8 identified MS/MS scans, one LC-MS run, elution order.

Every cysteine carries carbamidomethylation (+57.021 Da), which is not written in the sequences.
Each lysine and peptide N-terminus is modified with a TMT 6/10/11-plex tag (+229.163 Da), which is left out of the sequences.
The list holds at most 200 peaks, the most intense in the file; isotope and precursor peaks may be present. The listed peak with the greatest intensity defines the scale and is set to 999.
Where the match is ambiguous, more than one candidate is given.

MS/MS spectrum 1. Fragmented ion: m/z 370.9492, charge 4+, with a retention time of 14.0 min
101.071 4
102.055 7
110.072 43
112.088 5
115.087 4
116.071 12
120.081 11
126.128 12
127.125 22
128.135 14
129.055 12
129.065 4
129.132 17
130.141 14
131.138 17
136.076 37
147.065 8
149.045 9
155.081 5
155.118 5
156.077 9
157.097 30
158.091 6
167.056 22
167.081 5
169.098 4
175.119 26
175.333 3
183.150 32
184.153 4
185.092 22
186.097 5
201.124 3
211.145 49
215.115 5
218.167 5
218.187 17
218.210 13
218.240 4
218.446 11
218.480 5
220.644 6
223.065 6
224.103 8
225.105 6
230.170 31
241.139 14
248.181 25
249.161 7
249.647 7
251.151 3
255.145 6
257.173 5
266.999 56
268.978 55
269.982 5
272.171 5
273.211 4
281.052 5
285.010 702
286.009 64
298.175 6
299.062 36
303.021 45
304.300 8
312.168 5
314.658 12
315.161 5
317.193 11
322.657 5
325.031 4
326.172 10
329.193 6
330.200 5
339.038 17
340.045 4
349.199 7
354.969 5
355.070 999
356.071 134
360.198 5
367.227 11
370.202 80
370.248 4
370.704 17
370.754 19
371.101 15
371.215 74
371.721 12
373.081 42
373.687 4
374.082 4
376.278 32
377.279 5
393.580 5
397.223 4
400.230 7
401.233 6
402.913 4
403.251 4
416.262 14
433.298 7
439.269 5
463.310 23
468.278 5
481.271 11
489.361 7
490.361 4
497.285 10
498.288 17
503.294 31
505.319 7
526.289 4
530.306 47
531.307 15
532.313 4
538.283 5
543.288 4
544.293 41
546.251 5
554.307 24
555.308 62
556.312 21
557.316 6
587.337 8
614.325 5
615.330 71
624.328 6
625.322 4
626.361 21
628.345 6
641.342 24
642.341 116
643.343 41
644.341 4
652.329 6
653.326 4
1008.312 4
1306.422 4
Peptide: GEAGAAGPSGPAGPR (90%)
Monoisotopic mass: 1479.7633 Da; Precursor mass error: +3.0 ppm; Share of listed intensity explained: 10%; Backbone bonds with an ion: 9 of 14; Source protein: Collagen alpha-2(I) chain (Col1a2, P02466)
What each peak is: 102.055: E immonium | 112.088: R-NH3 immonium | 126.128: reporter | 127.125: reporter | 128.135: reporter | 129.132: reporter | 130.141: reporter | 131.138: reporter | 158.091: y1-NH3 | 175.119: y1 | 230.170: whole tag | 255.145: y2-NH3 | 272.171: y2 | 312.168: y3-NH3 | 329.193: y3 | 400.230: y4 | 497.285: y5 | 526.289: b4-H2O | 544.293: b4 | 554.307: y6 | 587.337: a5 | 615.330: b5 | 641.342: y7

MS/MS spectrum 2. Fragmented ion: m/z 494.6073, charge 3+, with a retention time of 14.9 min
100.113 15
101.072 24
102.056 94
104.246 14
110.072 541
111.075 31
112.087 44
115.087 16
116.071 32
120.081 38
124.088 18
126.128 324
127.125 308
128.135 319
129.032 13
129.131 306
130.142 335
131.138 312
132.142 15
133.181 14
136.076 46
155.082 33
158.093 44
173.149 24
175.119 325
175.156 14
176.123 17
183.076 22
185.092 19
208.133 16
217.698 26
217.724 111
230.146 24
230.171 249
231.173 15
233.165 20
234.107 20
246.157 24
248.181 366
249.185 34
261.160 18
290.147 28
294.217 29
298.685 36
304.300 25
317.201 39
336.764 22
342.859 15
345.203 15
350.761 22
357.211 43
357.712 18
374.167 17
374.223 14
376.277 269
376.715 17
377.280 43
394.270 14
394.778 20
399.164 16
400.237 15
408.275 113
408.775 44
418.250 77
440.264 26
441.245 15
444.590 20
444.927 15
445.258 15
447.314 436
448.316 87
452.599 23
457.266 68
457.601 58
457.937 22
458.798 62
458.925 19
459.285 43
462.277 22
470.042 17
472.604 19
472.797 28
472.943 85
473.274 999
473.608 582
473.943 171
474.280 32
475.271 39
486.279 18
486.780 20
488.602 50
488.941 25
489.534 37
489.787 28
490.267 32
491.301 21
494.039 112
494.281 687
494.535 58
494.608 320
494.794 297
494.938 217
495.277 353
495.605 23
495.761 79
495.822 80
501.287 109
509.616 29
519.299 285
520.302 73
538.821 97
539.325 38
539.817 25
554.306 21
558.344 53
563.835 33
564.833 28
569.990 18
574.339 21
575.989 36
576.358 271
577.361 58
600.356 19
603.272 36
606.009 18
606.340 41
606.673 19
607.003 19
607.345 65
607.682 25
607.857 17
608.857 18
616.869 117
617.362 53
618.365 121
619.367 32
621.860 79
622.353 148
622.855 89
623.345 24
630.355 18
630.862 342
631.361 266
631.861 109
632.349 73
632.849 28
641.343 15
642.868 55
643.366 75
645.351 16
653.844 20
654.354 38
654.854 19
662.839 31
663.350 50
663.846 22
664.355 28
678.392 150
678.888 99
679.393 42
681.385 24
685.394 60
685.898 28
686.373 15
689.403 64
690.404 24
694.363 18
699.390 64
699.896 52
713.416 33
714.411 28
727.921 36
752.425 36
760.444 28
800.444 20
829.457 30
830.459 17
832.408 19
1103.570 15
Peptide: KLDEM[Oxidation]TDR (90%)
Monoisotopic mass: 1480.7961 Da; Precursor mass error: +2.7 ppm; Share of listed intensity explained: 39%; Backbone bonds with an ion: 6 of 7
What each peak is: 102.056: E immonium | 112.087: R-NH3 immonium | 126.128: reporter | 127.125: reporter | 128.135: reporter | 129.131: reporter | 130.142: reporter | 131.138: reporter | 132.142: reporter+i | 158.093: y1-NH3 | 175.119: y1 | 176.123: y1+i | 230.171: whole tag | 231.173: whole tag+i | 290.147: y2 | 294.217: b1^2 | 350.761: b2^2 | 374.167: y3-NH3 | 408.275: b3^2 | 408.775: b3^2+i | 472.797: b4^2 | 473.274: precursor-CH4SO^3 | 473.608: precursor-CH4SO^3+i | 473.943: precursor-CH4SO^3+2i | 474.280: precursor-CH4SO^3+3i | 488.602: precursor-H2O^3 | 488.941: precursor-H2O^3+i | 494.608: precursor^3 | 494.938: precursor^3+i | 495.277: precursor^3+2i | 603.272: y5-CH4SO | 645.351: b7-H2O^2 | 654.354: b7^2 | 654.854: b7^2+i

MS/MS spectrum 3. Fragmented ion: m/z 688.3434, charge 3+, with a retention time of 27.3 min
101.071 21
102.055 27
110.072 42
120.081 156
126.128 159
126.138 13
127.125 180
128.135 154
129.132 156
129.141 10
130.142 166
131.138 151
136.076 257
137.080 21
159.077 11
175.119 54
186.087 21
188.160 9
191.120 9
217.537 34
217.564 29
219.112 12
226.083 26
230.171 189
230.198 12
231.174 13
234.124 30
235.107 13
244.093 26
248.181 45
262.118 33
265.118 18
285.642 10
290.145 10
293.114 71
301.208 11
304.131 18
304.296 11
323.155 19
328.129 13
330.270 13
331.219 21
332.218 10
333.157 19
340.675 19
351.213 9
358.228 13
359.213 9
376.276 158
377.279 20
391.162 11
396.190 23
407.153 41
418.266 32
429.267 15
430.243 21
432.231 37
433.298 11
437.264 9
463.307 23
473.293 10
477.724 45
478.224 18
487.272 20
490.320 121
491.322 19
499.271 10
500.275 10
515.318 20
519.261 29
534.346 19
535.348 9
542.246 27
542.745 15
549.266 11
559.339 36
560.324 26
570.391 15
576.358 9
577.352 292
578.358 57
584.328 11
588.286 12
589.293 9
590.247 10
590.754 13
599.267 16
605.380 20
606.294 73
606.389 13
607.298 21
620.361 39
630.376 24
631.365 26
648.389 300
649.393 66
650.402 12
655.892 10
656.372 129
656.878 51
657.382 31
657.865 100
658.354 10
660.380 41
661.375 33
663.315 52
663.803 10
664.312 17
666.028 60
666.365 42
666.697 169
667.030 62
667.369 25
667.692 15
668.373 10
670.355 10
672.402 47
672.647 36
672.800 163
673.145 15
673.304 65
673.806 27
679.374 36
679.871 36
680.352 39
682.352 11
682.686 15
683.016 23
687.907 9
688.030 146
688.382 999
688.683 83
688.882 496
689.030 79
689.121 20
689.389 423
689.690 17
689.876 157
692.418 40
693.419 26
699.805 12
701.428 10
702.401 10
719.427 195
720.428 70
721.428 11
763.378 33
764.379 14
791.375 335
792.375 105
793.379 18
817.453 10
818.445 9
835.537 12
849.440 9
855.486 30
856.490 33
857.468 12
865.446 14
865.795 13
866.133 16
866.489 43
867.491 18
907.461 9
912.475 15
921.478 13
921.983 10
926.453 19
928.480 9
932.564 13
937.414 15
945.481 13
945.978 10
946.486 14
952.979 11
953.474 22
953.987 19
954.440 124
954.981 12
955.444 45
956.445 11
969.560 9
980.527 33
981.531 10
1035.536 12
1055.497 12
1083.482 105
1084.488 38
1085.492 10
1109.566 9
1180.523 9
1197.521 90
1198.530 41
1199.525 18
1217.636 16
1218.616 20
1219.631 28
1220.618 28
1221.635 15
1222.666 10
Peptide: SDSSGQYENFAASNK (99%)
Monoisotopic mass: 2062.0009 Da; Precursor mass error: +3.6 ppm; Share of listed intensity explained: 47%; Backbone bonds with an ion: 13 of 14; Source protein: Apolipoprotein B-100 (Apob, Q7TMA5)
What each peak is: 101.071: Q immonium | 102.055: E immonium | 120.081: F immonium | 126.128: reporter | 127.125: reporter | 128.135: reporter | 129.132: reporter | 129.141: reporter | 130.142: reporter | 131.138: reporter | 136.076: Y immonium | 137.080: Y immonium+i | 159.077: int(AS) | 186.087: int(GQ) | 191.120: int(FA-CO) | 219.112: int(FA) | 226.083: int(EN-H2O) | 230.171: whole tag | 231.174: whole tag+i | 234.124: int(NF-CO) | 244.093: int(EN) | 262.118: int(NF) | 265.118: int(YE-CO) | 293.114: int(YE) | 333.157: int(NFA) | 351.213: y5-H2O^2 | 376.276: y1 | 377.279: y1+i | 391.162: int(ENF) | 432.231: b2 | 473.293: y2-NH3 | 490.320: y2 | 491.322: y2+i | 519.261: b3 | 559.339: y3-H2O | 560.324: y3-NH3 | 577.352: y3 | 578.358: y3+i | 588.286: b4-H2O | 589.293: b4-H2O+i | 606.294: b4 | 607.298: b4+i | 630.376: y4-H2O | 631.365: y4-NH3 | 648.389: y4 | 649.393: y4+i | 650.402: y4+2i | 663.315: b5 | 664.312: b5+i | 702.401: y5-NH3 | 719.427: y5 | 720.428: y5+i | 721.428: y5+2i | 763.378: a6 | 764.379: a6+i | 791.375: b6 | 792.375: b6+i | 793.379: b6+2i | 866.489: y6 | 867.491: y6+i | 937.414: b7-NH3 | 954.440: b7 | 955.444: b7+i | 956.445: b7+2i | 980.527: y7 | 981.531: y7+i | 1083.482: b8 | 1084.488: b8+i | 1085.492: b8+2i | 1197.521: b9 | 1198.530: b9+i | 1199.525: b9+2i

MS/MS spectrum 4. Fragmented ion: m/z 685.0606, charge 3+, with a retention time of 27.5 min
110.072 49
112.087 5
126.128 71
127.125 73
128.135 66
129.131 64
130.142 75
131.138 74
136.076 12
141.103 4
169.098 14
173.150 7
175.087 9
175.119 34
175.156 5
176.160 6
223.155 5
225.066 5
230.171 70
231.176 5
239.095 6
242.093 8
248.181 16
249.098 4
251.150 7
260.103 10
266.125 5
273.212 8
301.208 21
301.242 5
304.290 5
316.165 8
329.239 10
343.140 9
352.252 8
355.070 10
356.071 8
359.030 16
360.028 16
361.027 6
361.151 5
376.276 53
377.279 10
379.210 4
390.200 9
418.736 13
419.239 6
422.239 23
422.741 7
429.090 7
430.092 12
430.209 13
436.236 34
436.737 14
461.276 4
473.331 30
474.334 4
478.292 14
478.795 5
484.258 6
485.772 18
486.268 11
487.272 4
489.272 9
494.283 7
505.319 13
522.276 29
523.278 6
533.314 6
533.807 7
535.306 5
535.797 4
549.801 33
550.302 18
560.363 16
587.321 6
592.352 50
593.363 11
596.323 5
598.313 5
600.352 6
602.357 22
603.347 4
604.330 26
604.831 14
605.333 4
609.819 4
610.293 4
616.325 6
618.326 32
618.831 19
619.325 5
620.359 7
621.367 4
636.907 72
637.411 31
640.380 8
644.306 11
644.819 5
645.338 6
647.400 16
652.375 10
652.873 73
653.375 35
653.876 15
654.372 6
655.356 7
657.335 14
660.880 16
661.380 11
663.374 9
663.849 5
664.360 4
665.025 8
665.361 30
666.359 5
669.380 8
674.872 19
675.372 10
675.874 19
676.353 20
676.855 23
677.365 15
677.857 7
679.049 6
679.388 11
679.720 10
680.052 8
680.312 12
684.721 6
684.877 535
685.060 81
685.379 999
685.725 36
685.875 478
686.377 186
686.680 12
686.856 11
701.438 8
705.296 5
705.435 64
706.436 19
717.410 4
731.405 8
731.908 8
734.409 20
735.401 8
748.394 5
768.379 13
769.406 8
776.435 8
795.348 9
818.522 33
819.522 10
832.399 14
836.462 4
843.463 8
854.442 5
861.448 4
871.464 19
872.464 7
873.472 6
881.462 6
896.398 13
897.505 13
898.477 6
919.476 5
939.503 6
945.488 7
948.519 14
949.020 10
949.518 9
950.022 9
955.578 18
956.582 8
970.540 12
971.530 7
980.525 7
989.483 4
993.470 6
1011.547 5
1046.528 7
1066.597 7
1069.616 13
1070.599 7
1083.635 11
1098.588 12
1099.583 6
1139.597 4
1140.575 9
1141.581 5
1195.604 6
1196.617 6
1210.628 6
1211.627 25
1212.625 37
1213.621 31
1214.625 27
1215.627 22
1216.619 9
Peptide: VYQNHVQHLISEK (99%)
Monoisotopic mass: 2052.1522 Da; Precursor mass error: +3.8 ppm; Share of listed intensity explained: 27%; Backbone bonds with an ion: 11 of 12; Source protein: Rho GTPase-activating protein 5 (Arhgap5, A6HBI5)
What each peak is: 110.072: H immonium | 126.128: reporter | 127.125: reporter | 128.135: reporter | 129.131: reporter | 130.142: reporter | 131.138: reporter | 136.076: Y immonium | 230.171: whole tag | 231.176: whole tag+i | 301.242: a1 | 329.239: b1 | 376.276: y1 | 377.279: y1+i | 379.210: int(QHL) | 436.236: b5^2 | 436.737: b5^2+i | 478.292: y6^2 | 478.795: y6^2+i | 485.772: b6^2 | 505.319: y2 | 533.314: y7-H2O^2 | 533.807: y7-NH3^2 | 549.801: b7^2 | 550.302: b7^2+i | 592.352: y3 | 602.357: b3-H2O | 609.819: b8-NH3^2 | 618.326: b8^2 | 618.831: b8^2+i | 620.359: b3 | 621.367: b3+i | 674.872: b9^2 | 675.372: b9^2+i | 679.049: precursor-H2O^3 | 679.388: precursor-NH3^3 | 679.720: precursor-NH3^3+i | 680.052: precursor-NH3^3+2i | 685.060: precursor^3 | 705.435: y4 | 706.436: y4+i | 717.410: y10^2 | 731.405: b10^2 | 731.908: b10^2+i | 734.409: b4 | 818.522: y5 | 819.522: y5+i | 843.463: a5 | 854.442: b5-NH3 | 871.464: b5 | 872.464: b5+i | 873.472: b5+2i | 955.578: y6 | 956.582: y6+i | 970.540: b6 | 1066.597: y7-NH3 | 1070.599: a7 | 1083.635: y7 | 1098.588: b7 | 1099.583: b7+i

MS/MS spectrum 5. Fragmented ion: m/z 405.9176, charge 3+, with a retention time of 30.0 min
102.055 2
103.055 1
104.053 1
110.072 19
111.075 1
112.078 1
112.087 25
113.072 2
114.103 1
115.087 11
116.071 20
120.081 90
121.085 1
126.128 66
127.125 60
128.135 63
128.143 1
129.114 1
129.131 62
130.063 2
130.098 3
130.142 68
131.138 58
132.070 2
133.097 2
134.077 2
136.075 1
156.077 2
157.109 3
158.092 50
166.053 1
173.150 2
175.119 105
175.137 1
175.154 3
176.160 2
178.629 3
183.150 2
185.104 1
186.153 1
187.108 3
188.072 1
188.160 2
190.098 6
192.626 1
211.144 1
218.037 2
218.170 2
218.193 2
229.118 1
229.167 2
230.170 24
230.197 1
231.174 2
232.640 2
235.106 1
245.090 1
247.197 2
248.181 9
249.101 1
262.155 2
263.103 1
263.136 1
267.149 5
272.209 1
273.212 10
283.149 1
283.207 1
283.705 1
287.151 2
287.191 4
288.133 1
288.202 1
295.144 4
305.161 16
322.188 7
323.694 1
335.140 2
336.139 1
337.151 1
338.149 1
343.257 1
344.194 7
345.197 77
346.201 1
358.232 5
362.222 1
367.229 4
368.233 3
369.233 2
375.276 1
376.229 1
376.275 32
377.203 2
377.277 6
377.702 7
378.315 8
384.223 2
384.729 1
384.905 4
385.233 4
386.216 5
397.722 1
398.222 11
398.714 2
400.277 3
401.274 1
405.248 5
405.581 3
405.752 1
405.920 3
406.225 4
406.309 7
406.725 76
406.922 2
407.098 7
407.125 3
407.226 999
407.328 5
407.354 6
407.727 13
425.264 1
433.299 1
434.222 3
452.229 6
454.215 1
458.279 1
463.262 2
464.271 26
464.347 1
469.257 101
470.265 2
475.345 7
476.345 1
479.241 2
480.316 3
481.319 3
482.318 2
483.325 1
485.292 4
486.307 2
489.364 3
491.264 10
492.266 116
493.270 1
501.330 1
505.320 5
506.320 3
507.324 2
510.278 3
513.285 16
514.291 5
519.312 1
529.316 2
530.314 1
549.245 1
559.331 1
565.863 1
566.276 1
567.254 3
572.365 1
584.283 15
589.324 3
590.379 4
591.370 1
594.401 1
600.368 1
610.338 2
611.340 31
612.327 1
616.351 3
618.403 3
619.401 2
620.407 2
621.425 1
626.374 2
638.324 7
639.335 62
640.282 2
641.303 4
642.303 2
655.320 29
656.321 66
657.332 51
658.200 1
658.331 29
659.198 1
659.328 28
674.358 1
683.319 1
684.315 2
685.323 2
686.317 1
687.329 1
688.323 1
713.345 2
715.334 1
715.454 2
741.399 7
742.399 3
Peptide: GPELDVK (90%)
Monoisotopic mass: 1214.7276 Da; Precursor mass error: +2.7 ppm; Share of listed intensity explained: 17%; Backbone bonds with an ion: 5 of 6; Source protein: AHNAK nucleoprotein (Ahnak, A0ABK0LFP9)
What each peak is: 102.055: E immonium | 126.128: reporter | 127.125: reporter | 128.135: reporter | 128.143: reporter | 129.131: reporter | 130.142: reporter | 131.138: reporter | 230.170: whole tag | 231.174: whole tag+i | 287.191: b1 | 376.275: y1 | 377.277: y1+i | 405.920: precursor^3 | 475.345: y2 | 476.345: y2+i | 485.292: a3 | 513.285: b3 | 514.291: b3+i | 572.365: y3-H2O | 590.379: y3 | 626.374: b4 | 741.399: b5 | 742.399: b5+i

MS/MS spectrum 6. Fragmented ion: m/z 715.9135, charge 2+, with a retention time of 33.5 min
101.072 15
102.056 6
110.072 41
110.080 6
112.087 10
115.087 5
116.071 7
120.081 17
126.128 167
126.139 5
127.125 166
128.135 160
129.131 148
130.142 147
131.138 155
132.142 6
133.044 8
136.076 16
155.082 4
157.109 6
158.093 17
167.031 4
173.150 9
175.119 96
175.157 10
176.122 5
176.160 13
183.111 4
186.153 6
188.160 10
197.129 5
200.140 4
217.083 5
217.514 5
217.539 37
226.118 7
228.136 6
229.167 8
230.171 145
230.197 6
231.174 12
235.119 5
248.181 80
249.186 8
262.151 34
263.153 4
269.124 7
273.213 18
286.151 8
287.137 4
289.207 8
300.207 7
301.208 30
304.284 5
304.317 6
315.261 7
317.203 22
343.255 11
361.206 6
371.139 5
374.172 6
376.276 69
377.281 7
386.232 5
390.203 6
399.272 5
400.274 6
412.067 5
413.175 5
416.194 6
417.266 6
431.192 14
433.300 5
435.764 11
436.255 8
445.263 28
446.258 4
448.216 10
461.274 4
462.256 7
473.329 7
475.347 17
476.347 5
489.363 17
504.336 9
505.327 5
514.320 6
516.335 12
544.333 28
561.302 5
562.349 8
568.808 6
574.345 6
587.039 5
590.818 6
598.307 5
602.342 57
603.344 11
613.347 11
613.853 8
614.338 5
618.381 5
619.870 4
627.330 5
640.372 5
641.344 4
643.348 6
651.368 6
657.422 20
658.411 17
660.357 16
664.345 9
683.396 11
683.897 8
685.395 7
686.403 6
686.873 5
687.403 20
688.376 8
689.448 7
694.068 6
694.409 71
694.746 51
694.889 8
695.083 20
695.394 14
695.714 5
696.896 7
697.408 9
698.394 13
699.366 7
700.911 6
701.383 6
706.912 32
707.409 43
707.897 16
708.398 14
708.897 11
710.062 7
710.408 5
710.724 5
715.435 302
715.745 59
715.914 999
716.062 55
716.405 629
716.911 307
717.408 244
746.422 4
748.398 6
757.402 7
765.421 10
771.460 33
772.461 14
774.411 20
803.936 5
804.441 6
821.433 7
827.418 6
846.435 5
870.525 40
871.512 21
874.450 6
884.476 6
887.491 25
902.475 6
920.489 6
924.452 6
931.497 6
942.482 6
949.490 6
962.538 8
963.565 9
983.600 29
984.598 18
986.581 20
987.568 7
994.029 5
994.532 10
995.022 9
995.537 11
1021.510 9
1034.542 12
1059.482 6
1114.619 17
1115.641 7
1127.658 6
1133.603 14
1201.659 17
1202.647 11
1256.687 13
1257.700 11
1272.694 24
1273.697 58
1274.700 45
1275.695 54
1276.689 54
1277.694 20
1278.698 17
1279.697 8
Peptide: SQVINVIGSER (99%)
Monoisotopic mass: 1429.8092 Da; Precursor mass error: +2.3 ppm; Share of listed intensity explained: 45%; Backbone bonds with an ion: 9 of 10; Source protein: Dedicator of cyto-kinesis 1 (Dock1, A0ABK0LYE1)
What each peak is: 101.072: Q immonium | 102.056: E immonium | 112.087: R-NH3 immonium | 126.128: reporter | 127.125: reporter | 128.135: reporter | 129.131: reporter | 130.142: reporter | 131.138: reporter | 132.142: reporter+i | 157.109: y1-H2O | 158.093: y1-NH3 | 175.119: y1 | 176.122: y1+i | 230.171: whole tag | 231.174: whole tag+i | 286.151: y2-H2O | 287.137: y2-NH3 | 289.207: a1 | 317.203: b1 | 374.172: y3-NH3 | 417.266: a2 | 431.192: y4-NH3 | 445.263: b2 | 448.216: y4 | 516.335: a3 | 544.333: b3 | 561.302: y5 | 643.348: y6-NH3 | 657.422: b4 | 660.357: y6 | 706.912: precursor-H2O^2 | 707.409: precursor-NH3^2 | 715.914: precursor^2 | 771.460: b5 | 772.461: b5+i | 774.411: y7 | 870.525: b6 | 887.491: y8 | 983.600: b7 | 984.598: b7+i | 986.581: y9 | 1114.619: y10 | 1127.658: b9 | 1256.687: b10 | 1257.700: b10+i

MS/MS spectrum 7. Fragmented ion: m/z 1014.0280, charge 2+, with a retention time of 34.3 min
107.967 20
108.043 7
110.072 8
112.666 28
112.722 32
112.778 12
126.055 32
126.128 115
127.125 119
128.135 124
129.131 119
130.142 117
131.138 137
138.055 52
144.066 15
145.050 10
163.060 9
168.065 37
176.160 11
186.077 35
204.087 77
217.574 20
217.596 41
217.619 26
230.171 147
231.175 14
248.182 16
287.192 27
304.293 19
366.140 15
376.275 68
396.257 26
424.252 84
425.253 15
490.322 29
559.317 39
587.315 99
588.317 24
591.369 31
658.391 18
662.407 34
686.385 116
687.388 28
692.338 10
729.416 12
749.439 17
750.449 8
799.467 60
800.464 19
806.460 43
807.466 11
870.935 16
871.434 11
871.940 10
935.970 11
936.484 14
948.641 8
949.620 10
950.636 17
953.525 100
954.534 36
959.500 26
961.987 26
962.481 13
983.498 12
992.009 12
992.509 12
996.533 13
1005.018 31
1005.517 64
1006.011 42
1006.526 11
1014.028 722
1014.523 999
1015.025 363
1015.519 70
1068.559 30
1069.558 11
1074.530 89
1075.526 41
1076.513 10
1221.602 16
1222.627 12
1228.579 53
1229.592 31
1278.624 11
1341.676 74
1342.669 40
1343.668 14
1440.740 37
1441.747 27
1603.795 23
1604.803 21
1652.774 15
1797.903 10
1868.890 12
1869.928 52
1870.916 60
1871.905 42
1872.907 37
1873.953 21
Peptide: GHYVLCDFGSATNK (99%)
Monoisotopic mass: 2026.0348 Da; Precursor mass error: +3.3 ppm; Share of listed intensity explained: 83%; Backbone bonds with an ion: 13 of 13; Source protein: AP2-associated protein kinase 1 (Aak1, P0C1X8)
What each peak is: 110.072: H immonium | 126.128: reporter | 127.125: reporter | 128.135: reporter | 129.131: reporter | 130.142: reporter | 131.138: reporter | 230.171: whole tag | 231.175: whole tag+i | 287.192: b1 | 376.275: y1 | 396.257: a2 | 424.252: b2 | 425.253: b2+i | 490.322: y2 | 559.317: a3 | 587.315: b3 | 588.317: b3+i | 591.369: y3 | 658.391: a4 | 662.407: y4 | 686.385: b4 | 687.388: b4+i | 749.439: y5 | 750.449: y5+i | 799.467: b5 | 800.464: b5+i | 806.460: y6 | 807.466: y6+i | 870.935: y13^2 | 871.434: y13^2+i | 871.940: y13^2+2i | 953.525: y7 | 954.534: y7+i | 959.500: b6 | 1005.018: precursor-H2O^2 | 1005.517: precursor-NH3^2 | 1006.011: precursor-NH3^2+i | 1014.028: precursor^2 | 1014.523: precursor^2+i | 1015.025: precursor^2+2i | 1015.519: precursor^2+3i | 1068.559: y8 | 1069.558: y8+i | 1074.530: b7 | 1075.526: b7+i | 1221.602: b8 | 1228.579: y9 | 1229.592: y9+i | 1278.624: b9 | 1341.676: y10 | 1342.669: y10+i | 1343.668: y10+2i | 1440.740: y11 | 1441.747: y11+i | 1603.795: y12 | 1604.803: y12+i

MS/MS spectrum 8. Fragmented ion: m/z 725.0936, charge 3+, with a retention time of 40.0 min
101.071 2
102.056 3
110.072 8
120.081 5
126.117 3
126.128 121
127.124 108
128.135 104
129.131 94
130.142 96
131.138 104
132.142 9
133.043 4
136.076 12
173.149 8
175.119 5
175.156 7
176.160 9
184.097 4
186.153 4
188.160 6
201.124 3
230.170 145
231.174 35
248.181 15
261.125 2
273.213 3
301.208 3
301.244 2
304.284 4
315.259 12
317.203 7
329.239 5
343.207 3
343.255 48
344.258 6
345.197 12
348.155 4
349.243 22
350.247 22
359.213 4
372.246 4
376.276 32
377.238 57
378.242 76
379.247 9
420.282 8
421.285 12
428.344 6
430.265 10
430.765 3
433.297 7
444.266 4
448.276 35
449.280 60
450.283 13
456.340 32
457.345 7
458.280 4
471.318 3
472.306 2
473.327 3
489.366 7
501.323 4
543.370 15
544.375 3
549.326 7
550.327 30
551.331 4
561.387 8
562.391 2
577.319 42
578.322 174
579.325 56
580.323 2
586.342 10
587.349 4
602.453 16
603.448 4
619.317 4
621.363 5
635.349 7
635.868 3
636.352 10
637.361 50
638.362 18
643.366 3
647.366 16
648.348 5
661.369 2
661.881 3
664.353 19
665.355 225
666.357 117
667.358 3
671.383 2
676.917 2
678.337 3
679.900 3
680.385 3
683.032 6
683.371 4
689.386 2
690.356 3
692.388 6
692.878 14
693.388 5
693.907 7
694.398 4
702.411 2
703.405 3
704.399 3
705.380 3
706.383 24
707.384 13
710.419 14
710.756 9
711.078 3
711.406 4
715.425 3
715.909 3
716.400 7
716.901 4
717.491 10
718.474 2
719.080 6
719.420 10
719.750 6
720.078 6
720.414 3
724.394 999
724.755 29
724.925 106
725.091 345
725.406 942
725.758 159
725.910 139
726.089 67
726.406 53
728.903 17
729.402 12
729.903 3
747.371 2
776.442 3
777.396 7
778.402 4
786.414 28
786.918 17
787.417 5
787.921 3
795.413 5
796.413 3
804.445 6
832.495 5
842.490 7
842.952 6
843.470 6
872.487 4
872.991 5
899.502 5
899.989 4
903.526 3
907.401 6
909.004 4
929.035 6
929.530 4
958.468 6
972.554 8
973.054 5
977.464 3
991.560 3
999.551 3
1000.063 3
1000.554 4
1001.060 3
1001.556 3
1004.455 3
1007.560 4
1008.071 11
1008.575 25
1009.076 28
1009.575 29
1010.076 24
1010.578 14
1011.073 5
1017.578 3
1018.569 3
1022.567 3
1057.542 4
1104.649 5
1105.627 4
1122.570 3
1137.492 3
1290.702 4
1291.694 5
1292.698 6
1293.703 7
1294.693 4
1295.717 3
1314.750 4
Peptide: SLATTRPTVNADDLLK (90%)
Monoisotopic mass: 2172.2520 Da; Precursor mass error: +3.2 ppm; Share of listed intensity explained: 24%; Backbone bonds with an ion: 11 of 15; Source protein: Vacuolar protein sorting-associated protein 4A (Vps4a, Q793F9)
What each peak is: 126.117: reporter | 126.128: reporter | 127.124: reporter | 128.135: reporter | 129.131: reporter | 130.142: reporter | 131.138: reporter | 132.142: reporter+i | 230.170: whole tag | 231.174: whole tag+i | 317.203: b1 | 376.276: y1 | 430.265: b6^2 | 430.765: b6^2+i | 473.327: a3 | 489.366: y2 | 501.323: b3 | 602.453: y3 | 635.868: b10^2 | 671.383: b11^2 | 719.080: precursor-H2O^3 | 719.420: precursor-NH3^3 | 719.750: precursor-NH3^3+i | 725.091: precursor^3 | 728.903: b12^2 | 729.402: b12^2+i | 729.903: b12^2+2i | 786.414: b13^2 | 786.918: b13^2+i | 787.417: b13^2+2i | 787.921: b13^2+3i | 832.495: y5 | 842.490: b6-NH3 | 842.952: b14^2 | 872.487: y14^2 | 872.991: y14^2+i | 899.502: b15^2 | 903.526: y6 | 929.035: y15^2 | 929.530: y15^2+i | 1017.578: y7 | 1314.750: y10

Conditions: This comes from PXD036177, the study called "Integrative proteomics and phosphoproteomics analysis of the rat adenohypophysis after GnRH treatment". The biological source of the sample is Rattus norvegicus. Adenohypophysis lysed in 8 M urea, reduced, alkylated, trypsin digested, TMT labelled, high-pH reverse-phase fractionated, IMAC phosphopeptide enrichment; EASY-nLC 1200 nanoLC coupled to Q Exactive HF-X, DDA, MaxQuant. Sample conditions: material: adenohypophysis; multiplexed conditions: negative control and GnRH (gonadorelin) treated. Peptides were produced with trypsin as the protease. Fragmentation was done with HCD.